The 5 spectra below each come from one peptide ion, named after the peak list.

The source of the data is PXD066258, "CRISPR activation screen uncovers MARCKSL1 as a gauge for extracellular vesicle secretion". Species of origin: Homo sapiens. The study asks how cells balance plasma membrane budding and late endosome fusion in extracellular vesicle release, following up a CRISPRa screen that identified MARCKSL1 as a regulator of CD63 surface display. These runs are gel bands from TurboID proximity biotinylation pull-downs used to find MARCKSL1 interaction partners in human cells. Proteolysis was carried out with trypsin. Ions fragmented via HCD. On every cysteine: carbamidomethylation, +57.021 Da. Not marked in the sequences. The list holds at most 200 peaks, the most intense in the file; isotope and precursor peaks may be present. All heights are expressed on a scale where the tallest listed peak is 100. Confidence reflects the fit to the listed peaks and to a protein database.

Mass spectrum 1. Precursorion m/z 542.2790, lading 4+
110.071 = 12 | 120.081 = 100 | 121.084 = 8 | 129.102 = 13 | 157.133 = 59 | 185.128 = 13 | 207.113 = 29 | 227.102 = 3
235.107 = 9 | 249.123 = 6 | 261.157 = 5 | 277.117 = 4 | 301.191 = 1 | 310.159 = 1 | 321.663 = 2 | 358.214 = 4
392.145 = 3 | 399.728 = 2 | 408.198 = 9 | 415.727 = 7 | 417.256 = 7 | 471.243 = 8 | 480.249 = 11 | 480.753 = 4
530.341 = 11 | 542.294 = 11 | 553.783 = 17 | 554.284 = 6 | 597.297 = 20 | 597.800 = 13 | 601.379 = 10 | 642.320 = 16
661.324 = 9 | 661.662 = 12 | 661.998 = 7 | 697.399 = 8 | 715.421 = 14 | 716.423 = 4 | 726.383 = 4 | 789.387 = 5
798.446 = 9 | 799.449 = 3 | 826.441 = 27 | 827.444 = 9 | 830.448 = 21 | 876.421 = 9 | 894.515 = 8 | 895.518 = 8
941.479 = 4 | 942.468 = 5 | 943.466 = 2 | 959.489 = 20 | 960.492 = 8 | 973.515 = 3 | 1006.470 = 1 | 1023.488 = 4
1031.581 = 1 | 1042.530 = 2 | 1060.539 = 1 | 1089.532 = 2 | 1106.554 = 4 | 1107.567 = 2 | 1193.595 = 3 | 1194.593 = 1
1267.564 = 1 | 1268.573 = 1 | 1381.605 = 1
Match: AIIRENEFSFEDNAIRGGK
Estimated probability: 0.99
Elemental formula: C94H148N28O31 | Intensity explained: 84% | Cleavages seen: 12 of 18 | From protein: Chromodomain-helicase-DNA-binding protein 4 (CHD4, Q14839)
Annotated peaks:
261.157  y3
417.256  y4
530.341  y5
601.379  y6
301.191  y6 2+
715.421  y7
358.214  y7 2+
830.448  y8
415.727  y8 2+
959.489  y9
480.249  y9 2+
1106.554  y10
553.783  y10 2+
1193.595  y11
597.297  y11 2+
661.324  y17 3+
185.128  b2
697.399  b6
826.441  b7
973.515  b8
1060.539  b9
129.102  y1-H2O
941.479  y9-H2O
942.468  y9-NH3
471.243  y9-H2O 2+
1089.532  y10-NH3
1042.530  b9-H2O
157.133  a2
798.446  a7
207.113  int(FS-CO)
235.107  int(FS)
249.123  int(EF-CO)
277.117  int(EF)
392.145  int(FED)
120.081  F immonium
121.084  F immonium isotope
480.753  y9 2+ isotope
554.284  y10 2+ isotope
597.800  y11 2+ isotope
661.662  y17 3+ isotope
661.998  y17 3+ 2nd isotope
716.423  y7 isotope
799.449  a7 isotope
827.444  b7 isotope
943.466  y9-NH3 isotope
960.492  y9 isotope
1107.567  y10 isotope
1194.593  y11 isotope

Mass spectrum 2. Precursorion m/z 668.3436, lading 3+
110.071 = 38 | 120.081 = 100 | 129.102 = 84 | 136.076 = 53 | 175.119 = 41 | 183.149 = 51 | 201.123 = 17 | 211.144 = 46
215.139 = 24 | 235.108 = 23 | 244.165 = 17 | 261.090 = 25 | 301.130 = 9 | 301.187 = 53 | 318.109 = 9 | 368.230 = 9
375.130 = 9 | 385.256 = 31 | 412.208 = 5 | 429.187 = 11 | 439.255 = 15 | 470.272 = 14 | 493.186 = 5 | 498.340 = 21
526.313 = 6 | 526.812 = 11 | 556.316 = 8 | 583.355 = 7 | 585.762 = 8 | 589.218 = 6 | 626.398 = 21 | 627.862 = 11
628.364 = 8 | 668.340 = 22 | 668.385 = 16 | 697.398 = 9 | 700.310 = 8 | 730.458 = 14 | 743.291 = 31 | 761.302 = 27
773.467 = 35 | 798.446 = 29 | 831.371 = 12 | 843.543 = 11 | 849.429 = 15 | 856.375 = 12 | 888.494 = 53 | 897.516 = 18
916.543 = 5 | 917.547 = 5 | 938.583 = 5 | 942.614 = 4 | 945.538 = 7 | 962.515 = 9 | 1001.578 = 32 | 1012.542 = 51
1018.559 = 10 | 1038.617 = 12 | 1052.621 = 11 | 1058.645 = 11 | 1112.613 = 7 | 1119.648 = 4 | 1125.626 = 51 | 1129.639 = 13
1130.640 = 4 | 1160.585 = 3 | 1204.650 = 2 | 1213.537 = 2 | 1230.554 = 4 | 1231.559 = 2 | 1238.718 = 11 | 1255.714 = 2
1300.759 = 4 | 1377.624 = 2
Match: YHQCATIQLDFQLPIR
Estimated probability: 0.99
Elemental formula: C90H139N25O25S | Intensity explained: 52% | Cleavages seen: 12 of 15
Annotated peaks:
175.119  y1
385.256  y3
498.340  y4
626.398  y5
773.467  y6
888.494  y7
1001.578  y8
1129.639  y9
301.130  b2
429.187  b3
589.218  b4
761.302  b6
1230.554  b10
1377.624  b11
368.230  y3-NH3
1112.613  y9-NH3
556.316  y9-H2O 2+
743.291  b6-H2O
856.375  b7-H2O
1213.537  b10-NH3
668.340  precursor 3+
183.149  int(LP-CO)
211.144  int(LP)
215.139  int(TI)
110.071  H immonium
120.081  F immonium
136.076  Y immonium
1130.640  y9 isotope
1231.559  b10 isotope

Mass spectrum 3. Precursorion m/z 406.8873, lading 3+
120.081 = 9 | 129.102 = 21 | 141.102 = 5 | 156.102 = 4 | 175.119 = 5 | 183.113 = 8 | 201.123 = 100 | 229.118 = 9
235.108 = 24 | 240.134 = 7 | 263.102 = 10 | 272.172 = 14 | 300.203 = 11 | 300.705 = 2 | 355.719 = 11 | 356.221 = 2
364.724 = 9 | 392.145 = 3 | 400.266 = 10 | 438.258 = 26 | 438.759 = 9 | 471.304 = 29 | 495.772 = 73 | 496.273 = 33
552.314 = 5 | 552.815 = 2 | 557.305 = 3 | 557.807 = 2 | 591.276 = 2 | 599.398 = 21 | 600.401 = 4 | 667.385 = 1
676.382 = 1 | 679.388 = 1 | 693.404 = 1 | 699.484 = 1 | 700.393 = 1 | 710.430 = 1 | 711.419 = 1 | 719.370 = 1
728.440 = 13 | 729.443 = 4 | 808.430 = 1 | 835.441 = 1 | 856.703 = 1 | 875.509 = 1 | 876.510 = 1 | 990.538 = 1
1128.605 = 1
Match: DLDFEKAKPR
Estimated probability: 0.99
Elemental formula: C54H87N15O17 | Intensity explained: 89% | Cleavages seen: 9 of 9
Annotated peaks:
175.119  y1
272.172  y2
400.266  y3
471.304  y4
599.398  y5
300.203  y5 2+
728.440  y6
364.724  y6 2+
875.509  y7
438.258  y7 2+
990.538  y8
495.772  y8 2+
552.314  y9 2+
229.118  b2
710.430  y6-H2O
711.419  y6-NH3
355.719  y6-H2O 2+
201.123  a2
235.108  int(DF-CO)
263.102  int(DF)
392.145  int(DFE)
120.081  F immonium
300.705  y5 2+ isotope
356.221  y6-H2O 2+ isotope
438.759  y7 2+ isotope
496.273  y8 2+ isotope
552.815  y9 2+ isotope
600.401  y5 isotope
729.443  y6 isotope
876.510  y7 isotope

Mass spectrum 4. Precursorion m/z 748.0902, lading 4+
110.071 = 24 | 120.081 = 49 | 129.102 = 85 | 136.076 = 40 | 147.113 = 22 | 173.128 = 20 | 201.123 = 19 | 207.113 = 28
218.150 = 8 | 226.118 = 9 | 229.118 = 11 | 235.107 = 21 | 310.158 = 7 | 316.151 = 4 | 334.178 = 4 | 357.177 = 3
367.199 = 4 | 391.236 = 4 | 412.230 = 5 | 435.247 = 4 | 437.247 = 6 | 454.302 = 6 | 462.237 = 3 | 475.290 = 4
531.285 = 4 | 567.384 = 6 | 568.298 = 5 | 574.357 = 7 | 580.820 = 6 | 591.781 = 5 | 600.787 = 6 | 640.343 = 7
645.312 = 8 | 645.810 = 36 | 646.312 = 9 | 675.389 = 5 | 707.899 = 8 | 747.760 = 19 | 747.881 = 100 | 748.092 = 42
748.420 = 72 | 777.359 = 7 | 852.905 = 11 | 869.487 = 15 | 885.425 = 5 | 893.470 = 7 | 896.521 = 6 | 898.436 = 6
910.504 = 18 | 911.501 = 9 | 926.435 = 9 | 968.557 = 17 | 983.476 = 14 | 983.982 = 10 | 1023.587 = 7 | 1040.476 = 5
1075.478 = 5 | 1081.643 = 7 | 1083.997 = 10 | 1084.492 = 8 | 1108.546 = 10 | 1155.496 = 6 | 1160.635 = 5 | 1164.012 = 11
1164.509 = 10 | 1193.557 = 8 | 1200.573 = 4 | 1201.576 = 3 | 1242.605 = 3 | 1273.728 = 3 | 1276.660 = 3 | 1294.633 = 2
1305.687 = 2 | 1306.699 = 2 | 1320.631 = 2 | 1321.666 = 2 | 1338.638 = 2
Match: AYVESICSNNFDSFLHETHENKYGK
Estimated probability: 0.90
Elemental formula: C131H189N35O44S | Intensity explained: 44% | Cleavages seen: 11 of 24 | From protein: Zinc finger CCCH-type antiviral protein 1 (ZC3HAV1, Q7Z2W4)
Annotated peaks:
147.113  y1
367.199  y3
1242.605  y10
852.905  y14 2+
926.435  y15 2+
983.476  y16 2+
1040.476  y17 2+
1083.997  y18 2+
1164.012  y19 2+
235.107  b2
334.178  b3
129.102  y1-H2O
1338.638  y11-NH3
1075.478  y18-NH3 2+
1155.496  y19-NH3 2+
645.312  b6-H2O
207.113  a2
748.092  precursor 4+
316.151  int(VES)
110.071  H immonium
120.081  F immonium
136.076  Y immonium
983.982  y16 2+ isotope
1084.492  y18 2+ isotope
1164.509  y19 2+ isotope

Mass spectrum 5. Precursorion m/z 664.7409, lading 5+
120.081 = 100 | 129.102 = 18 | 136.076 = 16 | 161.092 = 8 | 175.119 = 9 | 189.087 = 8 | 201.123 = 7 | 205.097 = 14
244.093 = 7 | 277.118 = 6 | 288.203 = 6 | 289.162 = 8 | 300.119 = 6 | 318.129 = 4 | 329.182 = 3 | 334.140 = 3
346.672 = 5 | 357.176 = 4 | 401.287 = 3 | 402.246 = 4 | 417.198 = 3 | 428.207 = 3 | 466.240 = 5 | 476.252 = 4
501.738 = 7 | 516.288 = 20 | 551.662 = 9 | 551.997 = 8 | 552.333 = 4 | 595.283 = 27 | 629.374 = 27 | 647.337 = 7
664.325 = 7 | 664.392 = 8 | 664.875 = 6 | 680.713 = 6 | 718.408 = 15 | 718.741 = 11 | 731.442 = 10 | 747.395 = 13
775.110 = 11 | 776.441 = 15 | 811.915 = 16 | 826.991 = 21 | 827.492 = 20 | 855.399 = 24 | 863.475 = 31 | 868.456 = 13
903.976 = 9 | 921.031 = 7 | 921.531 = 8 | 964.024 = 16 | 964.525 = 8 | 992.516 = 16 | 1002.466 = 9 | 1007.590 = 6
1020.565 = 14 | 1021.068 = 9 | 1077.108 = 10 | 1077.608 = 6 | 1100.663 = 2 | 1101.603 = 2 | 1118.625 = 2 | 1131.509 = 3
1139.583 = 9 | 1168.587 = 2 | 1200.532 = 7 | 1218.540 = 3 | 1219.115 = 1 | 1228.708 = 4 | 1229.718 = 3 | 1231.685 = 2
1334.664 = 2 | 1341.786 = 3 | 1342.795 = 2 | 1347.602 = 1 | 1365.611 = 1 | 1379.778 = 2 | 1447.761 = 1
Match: STEVLPEKTDAVNEALESLESVLRHPADNR
Estimated probability: 0.90
Elemental formula: C140H231N41O52 | Intensity explained: 14% | Cleavages seen: 10 of 29 | From protein: Utrophin (UTRN, P46939)
Annotated peaks:
175.119  y1
289.162  y2
647.337  y11 2+
747.395  y13 2+
811.915  y14 2+
868.456  y15 2+
903.976  y16 2+
189.087  b2
318.129  b3
417.198  b4
300.119  b3-H2O
1219.115  b23-H2O 2+
161.092  a2